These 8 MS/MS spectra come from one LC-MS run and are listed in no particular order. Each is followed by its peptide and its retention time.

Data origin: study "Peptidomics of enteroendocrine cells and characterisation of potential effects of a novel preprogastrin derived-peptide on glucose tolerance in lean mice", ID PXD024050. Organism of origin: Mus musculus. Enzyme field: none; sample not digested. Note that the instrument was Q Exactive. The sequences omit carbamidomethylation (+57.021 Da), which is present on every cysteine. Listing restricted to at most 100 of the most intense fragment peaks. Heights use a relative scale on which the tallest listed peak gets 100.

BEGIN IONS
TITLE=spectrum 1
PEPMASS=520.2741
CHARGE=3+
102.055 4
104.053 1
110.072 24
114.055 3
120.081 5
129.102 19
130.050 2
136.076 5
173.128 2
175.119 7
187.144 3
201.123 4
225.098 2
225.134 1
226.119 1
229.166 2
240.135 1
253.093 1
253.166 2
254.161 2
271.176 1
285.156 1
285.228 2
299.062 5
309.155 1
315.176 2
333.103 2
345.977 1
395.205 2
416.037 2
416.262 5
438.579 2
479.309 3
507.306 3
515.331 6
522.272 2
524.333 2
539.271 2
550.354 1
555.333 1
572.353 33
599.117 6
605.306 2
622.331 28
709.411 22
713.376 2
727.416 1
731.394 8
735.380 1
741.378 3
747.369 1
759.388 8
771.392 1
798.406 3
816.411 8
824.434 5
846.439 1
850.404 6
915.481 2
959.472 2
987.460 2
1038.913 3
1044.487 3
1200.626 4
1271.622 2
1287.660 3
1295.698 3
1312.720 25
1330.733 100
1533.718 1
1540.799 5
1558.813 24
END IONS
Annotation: 175.119 = y_1 +R | 416.262 = y_3 +QI | 515.331 = y_4 +V | 572.353 = y_5 +G | 709.411 = y_6 +H | 824.434 = y_7 +D | 1330.733 = y_12 | 114.055 = b_1 +[Acetyl]-A | 735.380 = b_7 | 850.404 = b_8 +D | 987.460 = b_9 +H | 1044.487 = b_10 +G | 1271.622 = b_12 +VQ | 271.176 = y_2-NH3 | 1312.720 = y_12-H2O | 959.472 = a_9 | 1558.813 = p | 225.098 = int(DH-CO) | 253.093 = int(DH) | 254.161 = int(PR) | 285.156 = int(GVQ) | 507.306 = int(PRGPV) | 605.306 = int(PVDHGV) | 622.331 = int(PRGPVD) | 110.072 = H immonium
Top hit: [Acetyl]-ADPRGPVDHGVQIR - 0.99
Retention time: 35.2 min

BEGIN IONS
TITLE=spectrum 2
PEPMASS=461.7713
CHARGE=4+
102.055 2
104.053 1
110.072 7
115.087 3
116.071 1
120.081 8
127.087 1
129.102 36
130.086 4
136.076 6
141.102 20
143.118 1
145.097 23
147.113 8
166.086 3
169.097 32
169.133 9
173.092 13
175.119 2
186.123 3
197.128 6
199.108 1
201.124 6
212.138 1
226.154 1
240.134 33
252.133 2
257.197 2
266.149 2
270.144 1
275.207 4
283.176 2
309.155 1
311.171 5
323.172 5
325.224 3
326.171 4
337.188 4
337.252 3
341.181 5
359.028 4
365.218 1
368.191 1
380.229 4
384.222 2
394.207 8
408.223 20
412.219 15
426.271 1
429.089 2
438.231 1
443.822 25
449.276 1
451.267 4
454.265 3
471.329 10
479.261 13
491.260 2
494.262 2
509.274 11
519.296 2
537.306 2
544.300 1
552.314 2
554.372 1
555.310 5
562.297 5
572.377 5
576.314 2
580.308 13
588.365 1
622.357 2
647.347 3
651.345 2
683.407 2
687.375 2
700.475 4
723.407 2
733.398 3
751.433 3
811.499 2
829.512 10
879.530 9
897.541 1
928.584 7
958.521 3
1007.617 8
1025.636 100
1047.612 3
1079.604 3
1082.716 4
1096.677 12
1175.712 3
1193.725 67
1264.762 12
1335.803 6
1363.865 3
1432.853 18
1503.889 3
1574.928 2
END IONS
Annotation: 147.113 = y_1 +K | 275.207 = y_2 +K | 471.329 = y_4 +PV | 572.377 = y_5 +T | 700.475 = y_6 +K | 829.512 = y_7 +E | 928.584 = y_8 +V | 1025.636 = y_9 +P | 1096.677 = y_10 +A | 1193.725 = y_11 +P | 1264.762 = y_12 +A | 1335.803 = y_13 +A | 1432.853 = y_14 +P | 1503.889 = y_15 +A | 1574.928 = y_16 +A | 173.092 = b_2 +TA | 270.144 = b_3 +P | 341.181 = b_4 +A | 412.219 = b_5 +A | 509.274 = b_6 +P | 580.308 = b_7 +A | 651.345 = b_8 +A | 687.375 = b_15^2+ | 129.102 = y_1-H2O | 130.086 = y_1-NH3 | 257.197 = y_2-H2O | 811.499 = y_7-H2O | 1007.617 = y_9-H2O | 1175.712 = y_11-H2O | 588.365 = y_11-H2O^2+ | 252.133 = b_3-H2O | 323.172 = b_4-H2O | 394.207 = b_5-H2O | 491.260 = b_6-H2O | 562.297 = b_7-H2O | 145.097 = a_2 | 384.222 = a_5 | 552.314 = a_7 | 141.102 = int(AP-CO) | 169.097 = int(AP) | 169.133 = int(PV-CO) | 197.128 = int(PV) | 199.108 = int(TP) | 240.134 = int(APA) | 266.149 = int(PAP) | 311.171 = int(APAA) | 325.224 = int(PVK) | 326.171 = int(PVE) | 337.188 = int(PAAP) | 365.218 = int(PAPV) | 408.223 = int(PAAPA) | 426.271 = int(KTPV) | 454.265 = int(PVEK) | 479.261 = int(PAAPAA) | 494.262 = int(PAPVE) | 555.310 = int(PVEKT) | 622.357 = int(PAPVEK) | 102.055 = E immonium
Top hit: TAPAAPAAPAPVEKTPVKK - 0.99
Retention time: 28.7 min

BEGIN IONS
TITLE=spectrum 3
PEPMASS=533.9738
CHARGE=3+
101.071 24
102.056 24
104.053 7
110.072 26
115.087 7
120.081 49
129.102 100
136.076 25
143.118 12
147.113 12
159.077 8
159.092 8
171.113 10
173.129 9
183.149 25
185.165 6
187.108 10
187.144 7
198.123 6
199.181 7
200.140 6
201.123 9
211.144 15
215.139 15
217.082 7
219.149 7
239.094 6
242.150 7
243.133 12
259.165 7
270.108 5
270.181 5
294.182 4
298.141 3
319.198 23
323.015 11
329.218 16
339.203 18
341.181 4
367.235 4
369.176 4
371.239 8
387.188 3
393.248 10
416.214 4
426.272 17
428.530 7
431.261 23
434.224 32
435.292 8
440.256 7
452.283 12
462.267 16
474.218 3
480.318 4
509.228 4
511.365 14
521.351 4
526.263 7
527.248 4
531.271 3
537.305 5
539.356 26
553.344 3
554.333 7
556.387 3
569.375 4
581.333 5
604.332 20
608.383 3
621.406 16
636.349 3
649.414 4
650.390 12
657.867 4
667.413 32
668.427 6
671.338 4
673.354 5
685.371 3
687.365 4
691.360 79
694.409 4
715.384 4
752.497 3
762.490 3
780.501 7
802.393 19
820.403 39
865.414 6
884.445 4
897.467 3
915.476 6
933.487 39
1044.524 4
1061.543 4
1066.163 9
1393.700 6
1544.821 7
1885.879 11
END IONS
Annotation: 147.113 = y_1 +K | 319.198 = y_3 +TA | 434.224 = y_4 +D | 604.332 = y_6 +AV | 691.360 = y_7 +S | 820.403 = y_8 +E | 933.487 = y_9 +L | 1061.543 = y_10 +Q | 531.271 = y_10^2+ | 636.349 = y_12^2+ +PI | 329.218 = b_3 +SKL | 426.272 = b_4 +P | 539.356 = b_5 +I | 270.181 = b_5^2+ | 667.413 = b_6 +Q | 780.501 = b_7 +L | 129.102 = y_1-H2O | 200.140 = y_2-H2O | 201.123 = y_2-NH3 | 416.214 = y_4-H2O | 673.354 = y_7-H2O | 802.393 = y_8-H2O | 915.476 = y_9-H2O | 1044.524 = y_10-NH3 | 198.123 = b_2-H2O | 521.351 = b_5-H2O | 650.390 = b_6-NH3 | 762.490 = b_7-H2O | 752.497 = a_7 | 339.203 = int(PIQ) | 387.188 = int(ESAV) | 581.333 = int(PIQLE) | 101.071 = Q immonium | 102.056 = E immonium
Top hit: SKLPIQLESAVDTAK - 0.90
Retention time: 44.6 min

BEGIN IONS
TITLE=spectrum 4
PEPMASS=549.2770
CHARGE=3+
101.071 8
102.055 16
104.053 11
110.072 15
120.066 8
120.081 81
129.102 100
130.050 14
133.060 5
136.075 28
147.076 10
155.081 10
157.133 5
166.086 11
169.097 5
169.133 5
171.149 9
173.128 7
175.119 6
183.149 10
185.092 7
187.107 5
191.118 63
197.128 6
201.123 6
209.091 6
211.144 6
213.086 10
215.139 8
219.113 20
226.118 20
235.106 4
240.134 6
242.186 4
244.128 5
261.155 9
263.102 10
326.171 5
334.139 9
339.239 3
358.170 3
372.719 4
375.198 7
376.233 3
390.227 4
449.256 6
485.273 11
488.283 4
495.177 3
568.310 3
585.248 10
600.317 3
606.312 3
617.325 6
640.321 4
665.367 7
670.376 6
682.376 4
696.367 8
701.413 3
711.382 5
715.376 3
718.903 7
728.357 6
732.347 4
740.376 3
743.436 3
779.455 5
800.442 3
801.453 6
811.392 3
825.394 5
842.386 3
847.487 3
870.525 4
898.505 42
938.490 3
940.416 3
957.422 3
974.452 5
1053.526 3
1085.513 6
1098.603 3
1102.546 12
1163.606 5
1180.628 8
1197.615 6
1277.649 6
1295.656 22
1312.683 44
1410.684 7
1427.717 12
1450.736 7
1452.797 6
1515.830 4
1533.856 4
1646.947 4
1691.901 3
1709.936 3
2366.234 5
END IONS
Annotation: 133.060 = y_1 +N | 261.155 = y_2 +K | 375.198 = y_3 +N | 488.283 = y_4 +I | 617.325 = y_5 +E | 732.347 = y_6 +D | 974.452 = y_8 +NQ | 1102.546 = y_9 +K | 1312.683 = y_11 +PL | 1427.717 = y_12 +D | 219.113 = b_2 +AF | 334.139 = b_3 +D | 244.128 = y_2-NH3 | 358.170 = y_3-NH3 | 957.422 = y_8-NH3 | 1085.513 = y_9-NH3 | 1197.615 = y_10-H2O | 1295.656 = y_11-NH3 | 1410.684 = y_12-NH3 | 191.118 = a_2 | 326.171 = int(DPL) | 339.239 = int(PLK) | 485.273 = int(EINK) | 696.367 = int(PLKNQD) | 101.071 = Q immonium | 102.055 = E immonium | 120.081 = F immonium
Top hit: AFDPLKNQDEINKN - 0.99
Retention time: 38.0 min

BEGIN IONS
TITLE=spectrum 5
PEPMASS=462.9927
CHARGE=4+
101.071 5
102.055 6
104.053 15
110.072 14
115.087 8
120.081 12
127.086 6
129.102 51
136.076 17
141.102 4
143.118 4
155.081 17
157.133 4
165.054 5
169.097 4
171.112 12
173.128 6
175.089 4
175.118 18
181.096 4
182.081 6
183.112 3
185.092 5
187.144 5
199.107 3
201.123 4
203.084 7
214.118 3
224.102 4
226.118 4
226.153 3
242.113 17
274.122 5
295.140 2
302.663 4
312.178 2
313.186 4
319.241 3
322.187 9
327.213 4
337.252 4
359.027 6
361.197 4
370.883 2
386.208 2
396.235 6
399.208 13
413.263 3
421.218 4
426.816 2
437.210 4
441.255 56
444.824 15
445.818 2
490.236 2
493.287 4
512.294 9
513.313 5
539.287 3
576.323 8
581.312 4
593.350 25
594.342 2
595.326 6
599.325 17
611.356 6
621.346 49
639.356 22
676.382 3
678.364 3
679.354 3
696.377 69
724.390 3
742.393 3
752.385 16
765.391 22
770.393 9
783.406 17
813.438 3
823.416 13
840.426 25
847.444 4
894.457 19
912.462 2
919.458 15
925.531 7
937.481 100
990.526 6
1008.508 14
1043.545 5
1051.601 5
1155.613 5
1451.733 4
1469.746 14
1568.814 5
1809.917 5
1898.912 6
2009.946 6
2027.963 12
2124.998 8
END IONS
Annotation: 175.118 = y_1 +R | 312.178 = y_2 +H | 399.208 = y_3 +S | 512.294 = y_4 +L | 599.325 = y_5 +S | 696.377 = y_6 +P | 783.406 = y_7 +S | 840.426 = y_8 +G | 937.481 = y_9 +P | 1008.508 = y_10 +A | 327.213 = b_3 +RAV | 441.255 = b_4 +N | 639.356 = b_6 +PT | 770.393 = b_7 +M | 421.218 = b_8^2+ +A | 912.462 = b_9 +A | 581.312 = y_5-H2O | 678.364 = y_6-H2O | 679.354 = y_6-NH3 | 765.391 = y_7-H2O | 919.458 = y_9-H2O | 621.346 = b_6-H2O | 752.385 = b_7-H2O | 823.416 = b_8-H2O | 894.457 = b_9-H2O | 413.263 = a_4 | 611.356 = a_6 | 127.086 = int(PG-CO) | 141.102 = int(AP-CO) | 143.118 = int(AV-CO) | 155.081 = int(PG) | 169.097 = int(AP) | 171.112 = int(AV) | 173.128 = int(SL-CO) | 175.089 = int(MA-CO) | 181.096 = int(PT-H2O) | 183.112 = int(SL-H2O) | 185.092 = int(SP) | 199.107 = int(PT) | 201.123 = int(SL) | 203.084 = int(MA) | 214.118 = int(VN) | 224.102 = int(PGS-H2O) | 226.118 = int(APG) | 242.113 = int(PGS) | 274.122 = int(MAA) | 104.053 = M immonium | 110.072 = H immonium
Top hit: RAVNPTMAAPGSPSLSHR - 0.99
Retention time: 31.5 min

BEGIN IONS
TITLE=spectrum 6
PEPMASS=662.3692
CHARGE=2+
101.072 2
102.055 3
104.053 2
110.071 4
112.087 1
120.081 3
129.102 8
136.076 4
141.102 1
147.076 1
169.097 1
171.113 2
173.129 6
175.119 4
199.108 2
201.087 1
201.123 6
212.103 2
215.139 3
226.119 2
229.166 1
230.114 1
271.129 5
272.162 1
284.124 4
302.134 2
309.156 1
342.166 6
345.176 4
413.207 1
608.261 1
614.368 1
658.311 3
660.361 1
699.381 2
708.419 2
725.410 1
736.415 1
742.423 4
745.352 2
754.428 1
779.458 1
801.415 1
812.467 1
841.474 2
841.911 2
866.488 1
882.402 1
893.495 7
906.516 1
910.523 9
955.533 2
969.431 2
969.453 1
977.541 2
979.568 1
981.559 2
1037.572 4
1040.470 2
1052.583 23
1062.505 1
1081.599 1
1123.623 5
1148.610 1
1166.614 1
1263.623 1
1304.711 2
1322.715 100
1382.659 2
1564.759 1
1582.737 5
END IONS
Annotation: 147.076 = y_2 +AG | 345.176 = y_4 +PT | 614.368 = y_6 +RI | 742.423 = y_7 +Q | 955.533 = y_9 +NV | 1052.583 = y_10 +P | 1123.623 = y_11 +A | 201.123 = b_2 +TV | 272.162 = b_3 +A | 866.488 = b_8 | 979.568 = b_9 +I | 230.114 = y_3-H2O | 173.129 = a_2 | 708.419 = int(PNVQRI) | 101.072 = Q immonium | 112.087 = R-NH3 immonium
Top hit: TVAPNVQRIPTAG - 0.90
Retention time: 37.7 min

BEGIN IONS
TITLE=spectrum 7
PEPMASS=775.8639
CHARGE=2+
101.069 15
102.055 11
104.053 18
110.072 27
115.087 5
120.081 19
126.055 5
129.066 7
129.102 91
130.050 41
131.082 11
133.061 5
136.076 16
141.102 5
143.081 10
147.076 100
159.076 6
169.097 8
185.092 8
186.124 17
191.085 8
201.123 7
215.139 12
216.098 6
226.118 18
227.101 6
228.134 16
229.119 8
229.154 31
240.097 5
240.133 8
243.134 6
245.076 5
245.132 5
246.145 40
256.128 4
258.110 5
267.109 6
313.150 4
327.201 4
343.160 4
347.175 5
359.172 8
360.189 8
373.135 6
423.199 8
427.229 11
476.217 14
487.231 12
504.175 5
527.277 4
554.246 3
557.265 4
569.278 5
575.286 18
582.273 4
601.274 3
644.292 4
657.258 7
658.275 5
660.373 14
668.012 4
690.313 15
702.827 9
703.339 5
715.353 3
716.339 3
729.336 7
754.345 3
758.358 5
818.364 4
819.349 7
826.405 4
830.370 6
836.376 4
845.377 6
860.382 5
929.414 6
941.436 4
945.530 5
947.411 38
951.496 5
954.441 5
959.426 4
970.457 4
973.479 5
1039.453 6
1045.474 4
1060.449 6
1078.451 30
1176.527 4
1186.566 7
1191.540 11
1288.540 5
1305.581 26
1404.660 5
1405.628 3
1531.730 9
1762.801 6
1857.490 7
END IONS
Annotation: 147.076 = y_1 +Q | 246.145 = y_2 +V | 360.189 = y_3 +N | 347.175 = b_3 +SMK | 476.217 = b_4 +E | 575.286 = b_5 +V | 690.313 = b_6 +D | 819.349 = b_7 +E | 947.411 = b_8 +Q | 1078.451 = b_9 +M | 1191.540 = b_10 +L | 1305.581 = b_11 +N | 1404.660 = b_12 +V | 702.827 = b_12^2+ | 129.066 = y_1-H2O | 130.050 = y_1-NH3 | 228.134 = y_2-H2O | 229.119 = y_2-NH3 | 343.160 = y_3-NH3 | 1060.449 = b_9-H2O | 644.292 = b_11-H2O^2+ | 191.085 = a_2 | 240.097 = int(EQ-H2O) | 245.076 = int(DE) | 245.132 = int(ML) | 258.110 = int(EQ) | 327.201 = int(LNV) | 359.172 = int(MLN) | 373.135 = int(DEQ) | 487.231 = int(QMLN) | 504.175 = int(DEQM) | 102.055 = E immonium | 104.053 = M immonium
Top hit: SMKEVDEQMLNVQ - 0.99
Retention time: 44.6 min

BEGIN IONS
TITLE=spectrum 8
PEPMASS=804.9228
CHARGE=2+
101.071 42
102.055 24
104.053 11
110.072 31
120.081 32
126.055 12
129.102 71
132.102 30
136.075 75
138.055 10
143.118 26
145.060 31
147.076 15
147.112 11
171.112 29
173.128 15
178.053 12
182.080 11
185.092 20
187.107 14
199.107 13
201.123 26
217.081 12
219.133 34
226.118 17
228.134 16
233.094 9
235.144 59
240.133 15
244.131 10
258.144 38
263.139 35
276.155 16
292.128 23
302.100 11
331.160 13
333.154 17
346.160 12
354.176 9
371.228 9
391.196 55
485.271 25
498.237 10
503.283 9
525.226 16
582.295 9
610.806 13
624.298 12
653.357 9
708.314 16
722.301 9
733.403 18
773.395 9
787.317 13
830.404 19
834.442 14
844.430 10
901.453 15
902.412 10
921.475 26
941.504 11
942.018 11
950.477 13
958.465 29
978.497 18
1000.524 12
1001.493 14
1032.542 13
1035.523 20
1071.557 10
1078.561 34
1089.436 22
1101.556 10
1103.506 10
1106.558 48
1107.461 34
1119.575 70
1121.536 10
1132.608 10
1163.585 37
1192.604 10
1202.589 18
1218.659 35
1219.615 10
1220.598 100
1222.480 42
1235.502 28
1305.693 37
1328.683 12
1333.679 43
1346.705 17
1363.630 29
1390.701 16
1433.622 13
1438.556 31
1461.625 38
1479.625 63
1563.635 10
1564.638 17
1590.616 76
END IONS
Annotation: 132.102 = y_1 +L | 219.133 = y_2 +S | 276.155 = y_3 +G | 503.283 = y_6 +GGL | 1032.542 = y_12 | 1119.575 = y_13 +S | 1218.659 = y_14 +V | 1346.705 = y_15 +Q | 263.139 = b_2 +VY | 391.196 = b_3 +Q | 733.403 = b_6 +VSR | 834.442 = b_7 +T | 921.475 = b_8 +S | 978.497 = b_9 +G | 1035.523 = b_10 +G | 1106.558 = b_11 +A | 1163.585 = b_12 +G | 582.295 = b_12^2+ | 1220.598 = b_13 +G | 610.806 = b_13^2+ | 1333.679 = b_14 +L | 1390.701 = b_15 +G | 201.123 = y_2-H2O | 258.144 = y_3-H2O | 371.228 = y_4-H2O | 485.271 = y_6-H2O | 1101.556 = y_13-H2O | 1328.683 = y_15-H2O | 1202.589 = b_13-H2O | 235.144 = a_2 | 1078.561 = a_11 | 1192.604 = a_13 | 1305.693 = a_14 | 143.118 = int(GL-CO) | 145.060 = int(SG) | 171.112 = int(GL) | 187.107 = int(VS) | 228.134 = int(QV) | 292.128 = int(YQ) | 101.071 = Q immonium | 136.075 = Y immonium
Top hit: VYQVSRTSGGAGGLGSL - 0.99
Retention time: 43.8 min